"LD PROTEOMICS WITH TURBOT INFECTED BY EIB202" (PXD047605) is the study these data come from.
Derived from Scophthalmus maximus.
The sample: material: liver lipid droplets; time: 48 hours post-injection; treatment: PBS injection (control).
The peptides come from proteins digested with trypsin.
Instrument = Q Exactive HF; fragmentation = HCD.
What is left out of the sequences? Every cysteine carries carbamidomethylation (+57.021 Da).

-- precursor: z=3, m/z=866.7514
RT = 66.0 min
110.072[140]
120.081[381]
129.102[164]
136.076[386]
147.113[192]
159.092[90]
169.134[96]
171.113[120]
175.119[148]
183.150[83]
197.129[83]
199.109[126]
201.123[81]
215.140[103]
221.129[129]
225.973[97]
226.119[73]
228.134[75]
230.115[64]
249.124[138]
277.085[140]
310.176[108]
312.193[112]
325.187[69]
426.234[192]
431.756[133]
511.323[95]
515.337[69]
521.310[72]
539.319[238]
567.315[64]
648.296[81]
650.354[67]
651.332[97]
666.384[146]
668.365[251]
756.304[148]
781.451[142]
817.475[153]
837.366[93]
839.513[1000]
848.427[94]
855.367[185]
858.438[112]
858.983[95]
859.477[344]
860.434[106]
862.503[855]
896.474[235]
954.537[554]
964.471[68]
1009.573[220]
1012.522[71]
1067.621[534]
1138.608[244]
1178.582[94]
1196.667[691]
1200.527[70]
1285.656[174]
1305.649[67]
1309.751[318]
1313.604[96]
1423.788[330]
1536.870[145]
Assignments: Imm-F at 120.081; y1-H2O at 129.102; Imm-Y at 136.076; y1 at 147.113; a2 at 221.129; b2 at 249.124; y2 at 310.176; y6-NH3(2+) at 325.187; y8(2+) at 431.756; y6 at 666.384; b6 at 756.304; b7-H2O at 837.366; b7 at 855.367; y8 at 862.503; y9 at 1009.573; y10 at 1138.608; y11 at 1285.656; b12 at 1313.604
Best candidate: TFTCM[Oxidation]VVSGSNLM[Oxidation]EFPVSVAVYK
Chance of being right: 90%
Also possible: none in contention
Monoisotopic mass: 2597.2216 Da | Backbone bonds with an ion: 10 of 22 | Neutral mass: 2597.232 Da | Order taken from the database: T1-F2, T3-V6, S8-L12, P16-V17, S18-V21